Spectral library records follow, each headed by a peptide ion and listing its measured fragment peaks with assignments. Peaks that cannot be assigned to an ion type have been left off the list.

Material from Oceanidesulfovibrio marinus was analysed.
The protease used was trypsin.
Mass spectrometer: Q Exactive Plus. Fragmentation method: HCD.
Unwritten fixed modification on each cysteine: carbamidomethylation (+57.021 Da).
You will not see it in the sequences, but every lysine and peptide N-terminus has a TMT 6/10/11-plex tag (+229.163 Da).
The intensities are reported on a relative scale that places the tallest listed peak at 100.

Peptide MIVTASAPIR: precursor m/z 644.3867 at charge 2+
158.0920: 9% "y1-NH3"
175.1187: 84% "y1"
183.1490: 14% "internal PI-CO"
211.1435: 11% "internal PI"
230.1698: 100% "intact tag"
333.2149: 20% "a1"
361.2100: 57% "b1"
368.2282: 49% "y3-NH3"
385.2550: 10% "y3"
474.2940: 32% "b2"
573.3626: 23% "b3"
635.3818: 13% "prec-H2O++"
674.4075: 11% "b4"
715.4081: 19% "y7"
745.4460: 10% "b5"
814.4761: 37% "y8"
832.4810: 17% "b6"
885.5059: 21% "b7-H2O"
903.5152: 19% "b7"
927.5605: 31% "y9"
Est. probability: 99%

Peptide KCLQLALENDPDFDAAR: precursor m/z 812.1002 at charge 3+
120.0808: 16% "imm. F"
175.1187: 35% "y1"
230.1698: 63% "intact tag"
317.1927: 36% "y3"
494.8041: 51% "b4++"
551.3452: 51% "b5++"
579.2872: 35% "y5"
586.8635: 62% "b6++"
643.4067: 35% "b7++"
707.9277: 29% "b8++"
791.3649: 100% "y7"
806.0937: 13% "prec-H2O+++"
806.4259: 25% "prec-NH3+++"
822.4626: 80% "b10++"
1149.4733: 14% "y10"
Est. probability: 99%